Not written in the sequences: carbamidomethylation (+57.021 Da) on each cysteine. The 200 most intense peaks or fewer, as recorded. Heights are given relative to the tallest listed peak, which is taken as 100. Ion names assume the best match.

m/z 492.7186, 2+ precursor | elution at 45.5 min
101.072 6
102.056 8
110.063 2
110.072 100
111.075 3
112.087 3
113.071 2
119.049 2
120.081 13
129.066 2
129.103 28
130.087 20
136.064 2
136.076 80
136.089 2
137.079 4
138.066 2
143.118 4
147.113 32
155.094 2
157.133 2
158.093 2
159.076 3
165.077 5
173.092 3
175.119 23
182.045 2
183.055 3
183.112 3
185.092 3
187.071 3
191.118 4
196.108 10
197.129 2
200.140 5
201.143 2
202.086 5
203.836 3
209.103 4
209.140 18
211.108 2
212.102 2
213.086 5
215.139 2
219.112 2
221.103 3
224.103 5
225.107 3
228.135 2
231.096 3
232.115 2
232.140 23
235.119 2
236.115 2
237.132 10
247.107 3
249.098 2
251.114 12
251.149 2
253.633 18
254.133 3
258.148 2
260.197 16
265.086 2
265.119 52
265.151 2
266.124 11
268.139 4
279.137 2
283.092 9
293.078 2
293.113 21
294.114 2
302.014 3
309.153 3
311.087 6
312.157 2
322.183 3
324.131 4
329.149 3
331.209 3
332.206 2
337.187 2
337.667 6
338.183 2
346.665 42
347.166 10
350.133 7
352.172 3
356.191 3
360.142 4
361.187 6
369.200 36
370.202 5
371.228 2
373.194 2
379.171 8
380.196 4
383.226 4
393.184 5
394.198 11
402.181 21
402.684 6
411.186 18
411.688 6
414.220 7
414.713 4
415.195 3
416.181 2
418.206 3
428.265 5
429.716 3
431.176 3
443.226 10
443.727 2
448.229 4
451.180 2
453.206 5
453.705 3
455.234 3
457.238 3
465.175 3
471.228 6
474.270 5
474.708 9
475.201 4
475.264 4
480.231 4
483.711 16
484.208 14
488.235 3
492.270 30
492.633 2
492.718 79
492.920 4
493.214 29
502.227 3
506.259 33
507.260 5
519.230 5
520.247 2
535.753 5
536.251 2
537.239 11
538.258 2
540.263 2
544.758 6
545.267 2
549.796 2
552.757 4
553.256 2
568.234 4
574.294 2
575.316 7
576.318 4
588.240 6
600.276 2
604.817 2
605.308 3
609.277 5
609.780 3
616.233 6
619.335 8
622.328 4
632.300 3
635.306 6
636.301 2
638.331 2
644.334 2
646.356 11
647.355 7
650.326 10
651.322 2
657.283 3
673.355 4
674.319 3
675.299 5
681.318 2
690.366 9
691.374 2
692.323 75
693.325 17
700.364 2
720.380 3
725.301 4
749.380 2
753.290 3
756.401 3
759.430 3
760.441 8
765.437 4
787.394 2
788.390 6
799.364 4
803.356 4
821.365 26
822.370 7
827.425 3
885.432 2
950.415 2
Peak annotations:
102.06: Imm-E
110.07: Imm-H
111.08: Imm-H+i
112.09: Imm-R-NH3
136.08: Imm-Y
137.08: Imm-Y+i
158.09: y1-NH3
159.08: int. EG-CO
175.12: y1
187.07: int. EG
232.14: y2
253.63: y4^2
254.13: y4^2+i
265.12: a2
266.12: a2+i
293.11: b2
294.11: b2+i
309.15: y5-H2O^2
324.13: int. GEH
346.67: y6^2
347.17: y6^2+i
350.13: b3
352.17: y3-NH3
369.20: y3
370.20: y3+i
402.18: y7-H2O^2
402.68: y7-H2O^2+i
411.19: y7^2
411.69: y7^2+i
483.71: parent-H2O^2
492.72: parent^2
506.26: y4
507.26: y4+i
588.24: a5
616.23: b5
635.31: y5
674.32: y6-H2O
675.30: y6-NH3
692.32: y6
693.33: y6+i
725.30: a6
753.29: b6
803.36: y7-H2O
821.37: y7
822.37: y7+i
ID: YEGEHHGR
Conf.: near certain
PTMs: none
Mass error: +1.7 ppm
Share of listed intensity explained: 52%
Measured neutral mass: 983.423 Da
Cleavage: one end was not made by the enzyme
Stretches of unproven order: none

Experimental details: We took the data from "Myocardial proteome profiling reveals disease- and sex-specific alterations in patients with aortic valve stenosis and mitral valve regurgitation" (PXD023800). Taxonomy: Homo sapiens. Experimental condition: run type: pooled QC; method: Q Exactive HF-X, label-free data-dependent acquisition, unfractionated. Peptides were produced with trypsin as the protease. Fragmentation was done with HCD.